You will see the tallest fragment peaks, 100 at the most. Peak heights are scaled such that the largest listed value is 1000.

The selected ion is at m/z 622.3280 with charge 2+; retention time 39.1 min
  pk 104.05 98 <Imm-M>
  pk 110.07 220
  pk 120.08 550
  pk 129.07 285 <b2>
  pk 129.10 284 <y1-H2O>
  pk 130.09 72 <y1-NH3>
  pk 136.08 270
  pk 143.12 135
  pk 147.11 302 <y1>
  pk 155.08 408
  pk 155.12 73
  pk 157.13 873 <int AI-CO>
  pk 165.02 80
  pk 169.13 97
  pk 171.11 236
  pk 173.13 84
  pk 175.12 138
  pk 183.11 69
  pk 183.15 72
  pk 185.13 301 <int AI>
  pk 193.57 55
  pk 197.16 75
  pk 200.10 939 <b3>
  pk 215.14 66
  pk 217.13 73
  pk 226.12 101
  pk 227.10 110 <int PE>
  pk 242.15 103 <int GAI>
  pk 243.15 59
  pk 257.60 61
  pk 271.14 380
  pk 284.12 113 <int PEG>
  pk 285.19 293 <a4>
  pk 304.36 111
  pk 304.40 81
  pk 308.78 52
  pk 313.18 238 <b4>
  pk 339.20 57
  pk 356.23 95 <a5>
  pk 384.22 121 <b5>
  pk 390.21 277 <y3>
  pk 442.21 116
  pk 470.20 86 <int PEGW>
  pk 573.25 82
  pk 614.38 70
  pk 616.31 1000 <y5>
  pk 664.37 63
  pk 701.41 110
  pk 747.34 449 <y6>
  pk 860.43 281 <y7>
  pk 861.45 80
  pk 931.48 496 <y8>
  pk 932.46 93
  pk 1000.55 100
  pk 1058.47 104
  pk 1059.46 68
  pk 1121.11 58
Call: AGAIAIMPEGWK
Est. probability: 0.99
Calculated monoisotopic mass: 1242.6431 Da; Mass error: -1.3 ppm; Neutral mass: 1242.641 Da; Specificity: one end was not made by the enzyme; Order not fixed by the main ion series: A1-G2, P8-E9, G10-W11

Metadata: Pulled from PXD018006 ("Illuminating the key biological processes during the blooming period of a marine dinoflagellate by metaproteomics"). Organism(s): Prorocentrum donghaiense. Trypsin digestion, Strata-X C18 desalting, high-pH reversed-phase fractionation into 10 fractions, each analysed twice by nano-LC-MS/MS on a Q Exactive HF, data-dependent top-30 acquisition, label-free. Recorded for this sample: material: cells (field phytoplankton); setting: coastal sea, dinoflagellate bloom area; extract: tryptic peptides, high-pH reversed-phase fraction. Enzymatic digestion was performed using trypsin. Tandem mass spectra were obtained on Q Exactive HF by means of HCD fragmentation.